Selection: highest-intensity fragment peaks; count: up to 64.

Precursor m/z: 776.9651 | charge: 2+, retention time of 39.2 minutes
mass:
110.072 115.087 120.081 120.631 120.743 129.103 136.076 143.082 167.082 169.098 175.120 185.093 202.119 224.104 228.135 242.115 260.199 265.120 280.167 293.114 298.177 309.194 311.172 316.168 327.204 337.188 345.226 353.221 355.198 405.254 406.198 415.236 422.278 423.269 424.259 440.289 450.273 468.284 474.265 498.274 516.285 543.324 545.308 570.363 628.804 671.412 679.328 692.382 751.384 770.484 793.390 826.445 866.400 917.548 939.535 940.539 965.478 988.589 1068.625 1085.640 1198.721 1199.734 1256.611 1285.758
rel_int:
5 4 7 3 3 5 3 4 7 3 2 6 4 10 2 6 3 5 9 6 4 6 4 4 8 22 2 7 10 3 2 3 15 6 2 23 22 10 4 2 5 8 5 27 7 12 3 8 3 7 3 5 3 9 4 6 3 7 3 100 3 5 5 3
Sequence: LGPSLPAFVTPNVLK
Assignment confidence: very high, 99%
Runners-up: none
Modified residues: none | Cleavages seen: 9 of 14 | Protein's organism: Nitratidesulfovibrio vulgaris | Measured neutral mass: 1551.916 Da | Order taken from the database: L1-P3, P11-V13, L14-K15
Annotated peaks:
260.199	y2
570.363	y5
671.412	y6
770.484	y7
917.548	y8
988.589	y9
1085.640	y10
543.324	y10^2
1198.721	y11
1285.758	y12
355.198	b4
468.284	b5
129.103	y1-H2O
337.188	b4-H2O
450.273	b5-H2O
327.204	a4
440.289	a5
167.082	PS-H2O internal
169.098	PA internal
185.093	PS internal
224.104	GPS-H2O internal
242.115	GPS internal
280.167	PSL-H2O internal
298.177	PSL internal
311.172	PNV internal
316.168	PAF internal
415.236	PAFV internal
424.259	PNVL internal
516.285	PAFVT internal
120.081	imm(F)
1199.734	y11 M+1
Probably mixed in: EYLINLIDTPGHVDFGGDVTR, 3+, precursor 777.73. Ions: y1 175.120, b2 293.114, b3 406.198, y8 866.400, y9 965.478, y12 1256.611

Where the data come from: The study covers Nitratidesulfovibrio vulgaris str. Hildenborough and Methanococcus maripaludis S2. Experimental condition: material: whole cells; medium: CCMA medium, anaerobic, 37 °C; time: stationary phase. The protease here was trypsin. Spectra were acquired by HCD fragmentation; the instrument was Orbitrap Exploris 480.